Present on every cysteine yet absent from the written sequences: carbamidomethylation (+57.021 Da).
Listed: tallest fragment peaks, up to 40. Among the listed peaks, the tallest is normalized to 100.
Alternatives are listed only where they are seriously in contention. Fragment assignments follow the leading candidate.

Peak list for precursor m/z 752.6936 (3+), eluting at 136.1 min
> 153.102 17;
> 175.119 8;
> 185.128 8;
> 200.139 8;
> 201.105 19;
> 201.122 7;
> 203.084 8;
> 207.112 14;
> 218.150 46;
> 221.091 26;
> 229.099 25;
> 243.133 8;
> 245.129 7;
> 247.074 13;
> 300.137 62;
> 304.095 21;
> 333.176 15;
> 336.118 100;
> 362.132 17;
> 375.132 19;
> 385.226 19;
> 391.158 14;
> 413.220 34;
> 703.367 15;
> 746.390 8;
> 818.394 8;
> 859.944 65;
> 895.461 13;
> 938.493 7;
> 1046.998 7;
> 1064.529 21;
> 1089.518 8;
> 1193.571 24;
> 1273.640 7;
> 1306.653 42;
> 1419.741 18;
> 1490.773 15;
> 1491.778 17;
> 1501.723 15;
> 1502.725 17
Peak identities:
- b3, 336.12
- y15^2, 859.94
- MAP internal, 300.14
- y2, 218.15
- y11, 1306.65
- PMAI internal, 413.22
- b2, 221.09
- PM internal, 229.10
- y10, 1193.57
- y9, 1064.53
- GDM internal, 304.10
- GDMA internal, 375.13
- PM-CO internal, 201.11
- y12, 1419.74
- y13 M+1, 1491.78
- y3, 333.18
- y13, 1490.77
- y6, 703.37
- y16^2, 895.46
- DM internal, 247.07
- y2-H2O, 200.14
- b2-H2O, 203.08
- IE internal, 243.13
- AI internal, 185.13
- y7, 818.39
- y19^2, 1047.00
- y2-NH3, 201.12
Plausible peptides:
* YGDMAPMAIIEFVDRDVDAK: 0.99
Elemental formula: C99H154N24O32S2; Calculated mass: 2255.0602 Da; Explained intensity: 81%; Cleavages seen: 14 of 19; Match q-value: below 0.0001; Protein: Large ribosomal subunit protein bL17 (rplQ, Q5LW31); Position in protein: 104-123; Observed mass: 2255.059 Da; Order taken from the database: P6-M7, F12-V13, R15-V17, A19-K20

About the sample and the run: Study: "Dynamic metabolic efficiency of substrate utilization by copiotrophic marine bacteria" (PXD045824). Organisms in this study: Alteromonas macleodii and Ruegeria pomeroyi DSS-3. Sample conditions: strain: DSS-3; material: cells; medium: acetate. The protease here was trypsin. Run on Orbitrap Fusion.